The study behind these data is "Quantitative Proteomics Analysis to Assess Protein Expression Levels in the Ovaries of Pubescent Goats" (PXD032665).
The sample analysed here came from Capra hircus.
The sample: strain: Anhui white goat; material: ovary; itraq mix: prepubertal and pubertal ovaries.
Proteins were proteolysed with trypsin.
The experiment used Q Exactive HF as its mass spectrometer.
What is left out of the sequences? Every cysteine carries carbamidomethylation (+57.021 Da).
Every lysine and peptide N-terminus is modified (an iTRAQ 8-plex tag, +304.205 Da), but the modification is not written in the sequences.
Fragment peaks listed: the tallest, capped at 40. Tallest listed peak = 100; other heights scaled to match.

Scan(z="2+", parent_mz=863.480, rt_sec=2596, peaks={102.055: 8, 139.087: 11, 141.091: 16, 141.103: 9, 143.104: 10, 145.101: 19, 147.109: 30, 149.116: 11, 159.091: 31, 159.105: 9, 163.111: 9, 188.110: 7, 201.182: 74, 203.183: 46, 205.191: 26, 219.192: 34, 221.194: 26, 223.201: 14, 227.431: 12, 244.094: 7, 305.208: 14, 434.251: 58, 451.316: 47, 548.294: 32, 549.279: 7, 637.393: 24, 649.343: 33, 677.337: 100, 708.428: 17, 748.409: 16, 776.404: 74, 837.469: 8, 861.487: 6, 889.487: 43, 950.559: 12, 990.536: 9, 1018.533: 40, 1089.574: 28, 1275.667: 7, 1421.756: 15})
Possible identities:
1. ENEVLEAWK	99%
Modifications: only the fixed ones
Molecular formula: C64[13C]14H124N18[15N]2O23
Monoisotopic mass: 1724.9559 Da
Intensity explained: 61%
Bond coverage: 8 of 8
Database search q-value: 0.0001
Source protein: Spectrin beta chain (SPTBN1, A0A8C2XT25)
Measured neutral mass: 1724.945 Da
Stretches of unproven order: none
Assigned peaks:
  677.34 b3
  776.40 b4
  434.25 b1
  451.32 y1
  889.49 b5
  1018.53 b6
  649.34 a3
  548.29 b2
  159.09 W immonium
  1089.57 b7
  637.39 y2
  708.43 y3
  748.41 a4
  305.21 cleaved tag
  950.56 y5
  990.54 a6
  837.47 y4
  102.06 E immonium
  244.09 internal-NE
  861.49 a5